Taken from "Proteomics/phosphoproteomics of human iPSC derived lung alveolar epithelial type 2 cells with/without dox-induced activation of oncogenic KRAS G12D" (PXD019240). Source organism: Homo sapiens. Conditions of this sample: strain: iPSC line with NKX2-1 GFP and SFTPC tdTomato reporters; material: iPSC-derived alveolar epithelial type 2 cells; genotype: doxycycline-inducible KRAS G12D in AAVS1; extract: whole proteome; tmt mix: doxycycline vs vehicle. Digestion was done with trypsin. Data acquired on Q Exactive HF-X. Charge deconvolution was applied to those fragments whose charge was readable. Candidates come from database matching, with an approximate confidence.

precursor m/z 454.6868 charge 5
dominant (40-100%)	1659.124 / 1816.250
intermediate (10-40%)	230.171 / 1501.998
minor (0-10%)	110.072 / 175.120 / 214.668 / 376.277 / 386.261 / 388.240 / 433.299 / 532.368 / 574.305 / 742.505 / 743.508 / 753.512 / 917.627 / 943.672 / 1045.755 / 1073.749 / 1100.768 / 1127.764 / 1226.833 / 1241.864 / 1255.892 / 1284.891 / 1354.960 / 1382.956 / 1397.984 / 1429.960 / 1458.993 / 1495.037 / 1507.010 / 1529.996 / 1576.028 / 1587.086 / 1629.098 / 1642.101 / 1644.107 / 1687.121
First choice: [+229.1629]-SAEGSNPPK[+229.1629]PLK[+229.1629]K[+229.1629]
P(correct): 90%
Also possible: -
Formula: C91[13C]16H181N21[15N]4O27 | Calculated monoisotopic mass: 2268.3977 Da | Share of listed intensity explained: 9% | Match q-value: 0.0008 | Residues whose order the peaks leave open: S1-A2, E3-G4, S5-N6, P8-K9, P10-K12
Peaks accounted for:
- 230.171: tag ion
- 1397.984: y6
- 1495.037: y7
- 376.277: y1
- 943.672: y4
- 388.240: b2
- 574.305: b4